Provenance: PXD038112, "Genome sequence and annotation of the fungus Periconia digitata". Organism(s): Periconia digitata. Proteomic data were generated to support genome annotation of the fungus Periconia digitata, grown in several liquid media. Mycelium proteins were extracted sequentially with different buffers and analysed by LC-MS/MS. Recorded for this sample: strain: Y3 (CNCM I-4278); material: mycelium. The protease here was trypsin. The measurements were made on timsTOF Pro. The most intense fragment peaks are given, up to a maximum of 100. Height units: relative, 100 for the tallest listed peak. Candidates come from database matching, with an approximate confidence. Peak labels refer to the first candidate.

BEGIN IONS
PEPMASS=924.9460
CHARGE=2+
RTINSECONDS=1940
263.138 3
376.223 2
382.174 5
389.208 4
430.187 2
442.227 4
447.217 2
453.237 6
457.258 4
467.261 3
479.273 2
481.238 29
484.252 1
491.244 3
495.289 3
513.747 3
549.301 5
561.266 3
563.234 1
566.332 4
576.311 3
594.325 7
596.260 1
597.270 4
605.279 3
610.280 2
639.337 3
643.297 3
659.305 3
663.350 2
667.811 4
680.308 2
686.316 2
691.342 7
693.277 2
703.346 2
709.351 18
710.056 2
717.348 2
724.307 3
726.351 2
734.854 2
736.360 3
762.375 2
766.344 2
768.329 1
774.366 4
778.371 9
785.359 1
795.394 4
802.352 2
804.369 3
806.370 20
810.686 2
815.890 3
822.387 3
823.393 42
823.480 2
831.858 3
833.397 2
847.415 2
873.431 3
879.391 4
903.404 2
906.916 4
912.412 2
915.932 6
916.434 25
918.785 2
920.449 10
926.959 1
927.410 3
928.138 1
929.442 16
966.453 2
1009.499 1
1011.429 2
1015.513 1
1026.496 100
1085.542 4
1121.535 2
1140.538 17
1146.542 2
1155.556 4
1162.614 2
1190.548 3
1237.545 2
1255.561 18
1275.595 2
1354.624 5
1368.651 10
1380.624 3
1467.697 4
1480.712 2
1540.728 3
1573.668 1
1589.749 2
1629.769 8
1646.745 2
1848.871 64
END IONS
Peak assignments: {"y4": 389.21, "y6": 703.35, "y8": 929.44, "y9": 1026.50, "y9^2+": 513.75, "y10": 1140.54, "y11": 1255.56, "y12": 1368.65, "y13": 1467.70, "y14^2+": 815.89, "b3": 382.17, "b4": 481.24, "b5": 594.33, "b6": 709.35, "b7": 823.39, "b8": 920.45, "b10": 1146.54, "y6-NH3": 686.32, "y8-NH3": 912.41, "y11-H2O": 1237.55, "b5-H2O": 576.31, "b6-H2O": 691.34, "b7-NH3": 806.37, "a5": 566.33, "a7": 795.39, "precursor-H2O^2+": 915.93, "precursor-NH3^2+": 916.43, "precursor": 1848.87, "int(YV)": 263.14, "int(YVL)": 376.22, "int(VLDN)": 442.23, "int(YVLD)": 491.24, "int(PPEQWQ)": 766.34}
Leading candidate: AFYVLDNPPEQWQGGK
Confidence: secure
Alternatives: none
Precursor mass error: -3.7 ppm
Intensity explained: 71%
Backbone bonds with an ion: 9 of 15
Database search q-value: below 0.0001
Taxon: Periconia digitata
Measured neutral mass: 1847.877 Da
Order taken from the database: A1-F2, P9-E10, Q11-W12, Q13-K16